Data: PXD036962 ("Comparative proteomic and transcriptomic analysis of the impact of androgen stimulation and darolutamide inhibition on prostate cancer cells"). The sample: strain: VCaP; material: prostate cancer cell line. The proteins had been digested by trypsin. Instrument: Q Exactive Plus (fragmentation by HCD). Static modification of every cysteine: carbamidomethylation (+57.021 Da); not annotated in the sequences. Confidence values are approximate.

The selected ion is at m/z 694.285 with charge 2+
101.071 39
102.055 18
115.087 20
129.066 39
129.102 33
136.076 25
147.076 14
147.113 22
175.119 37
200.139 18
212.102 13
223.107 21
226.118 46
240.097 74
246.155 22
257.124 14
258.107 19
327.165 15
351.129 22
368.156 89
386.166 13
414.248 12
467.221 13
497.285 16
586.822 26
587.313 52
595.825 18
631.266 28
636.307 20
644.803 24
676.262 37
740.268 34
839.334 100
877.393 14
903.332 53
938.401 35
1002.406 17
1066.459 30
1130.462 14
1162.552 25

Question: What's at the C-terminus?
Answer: Residue: arginine (R).

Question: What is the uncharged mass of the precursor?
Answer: Neutral mass = 2 × (m/z − 1.00728) = 1386.555 Da.

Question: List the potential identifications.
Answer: EQQVYCEEM[Oxidation]R
Est. probability: 99%
Could also be: nothing close

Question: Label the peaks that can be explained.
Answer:
839.334	y6-CH4SO
368.156	b3-H2O
240.097	b2-H2O
903.332	y6
101.071	immonium Q
175.119	y1
938.401	y7-CH4SO
740.268	y5
1066.459	y8-CH4SO
631.266	b5-NH3
136.076	immonium Y
258.107	b2
102.055	a1
1002.406	y7
1130.462	y8
386.166	b3
467.221	b4-H2O

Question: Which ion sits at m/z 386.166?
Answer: The ion b3 accounts for m/z 386.166: the first 3 residues (EQQ), charge 1+.

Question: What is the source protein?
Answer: Mitofusin-2 (MFN2, O95140), residues 385 to 394.

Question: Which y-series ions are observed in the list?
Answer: y1, y5, y6, y7 and y8.

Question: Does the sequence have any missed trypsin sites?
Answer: Zero missed sites.